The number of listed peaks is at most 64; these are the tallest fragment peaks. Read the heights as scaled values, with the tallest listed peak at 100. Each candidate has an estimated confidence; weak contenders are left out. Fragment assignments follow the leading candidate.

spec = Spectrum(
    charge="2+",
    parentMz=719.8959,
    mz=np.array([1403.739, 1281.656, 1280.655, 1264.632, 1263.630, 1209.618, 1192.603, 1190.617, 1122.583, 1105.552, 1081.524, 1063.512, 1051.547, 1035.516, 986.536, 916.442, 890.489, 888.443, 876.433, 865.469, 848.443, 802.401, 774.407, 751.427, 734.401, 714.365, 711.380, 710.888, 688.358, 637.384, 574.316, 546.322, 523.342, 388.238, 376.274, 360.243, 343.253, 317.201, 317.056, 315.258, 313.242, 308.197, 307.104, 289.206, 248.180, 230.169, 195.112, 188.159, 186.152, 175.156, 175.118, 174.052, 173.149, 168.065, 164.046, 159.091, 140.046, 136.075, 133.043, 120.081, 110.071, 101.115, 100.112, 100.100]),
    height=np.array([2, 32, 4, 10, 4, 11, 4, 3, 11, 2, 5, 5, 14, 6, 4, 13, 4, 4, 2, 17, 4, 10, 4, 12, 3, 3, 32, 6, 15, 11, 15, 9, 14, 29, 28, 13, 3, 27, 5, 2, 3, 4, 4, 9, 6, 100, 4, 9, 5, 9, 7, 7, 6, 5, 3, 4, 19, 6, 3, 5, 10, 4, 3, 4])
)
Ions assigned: y1 at 376.27, y2 at 523.34, y3 at 637.38, y4 at 751.43, y5 at 865.47, y6 at 1051.55, y7 at 1122.58, b1 at 317.20, b2 at 388.24, b3 at 574.32, b4 at 688.36, b5 at 802.40, b6 at 916.44, b7 at 1063.51, y4-NH3 at 734.40, y5-NH3 at 848.44, y7-NH3 at 1105.55, a1 at 289.21, a2 at 360.24, a3 at 546.32, a5 at 774.41, a6 at 888.44, a7 at 1035.52, precursor-H2O++ at 710.89, precursor-NH3++ at 711.38, F immonium at 120.08, W immonium at 159.09, tag ion at 230.17
Candidate sequences:
- [TMT6plex]-SAWNNNFK[TMT6plex] 99%
PTMs: a TMT 6/10/11-plex tag on the N-terminus and a TMT 6/10/11-plex tag on K8; Chemical formula: C60[13C]8H101N15[15N]2O17; Intensity explained: 66%; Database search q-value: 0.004; Taxon: Nematostella vectensis; Neutral mass: 1437.777 Da; Cleavage: one end was not made by the enzyme

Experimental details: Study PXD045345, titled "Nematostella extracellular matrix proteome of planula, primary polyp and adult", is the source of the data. The sample was taken from Nematostella vectensis. Conditions of this sample: material: decellularized mesoglea (extracellular matrix). Enzyme used for proteolysis: trypsin. The mass spectrometer used for acquisition was Q Exactive.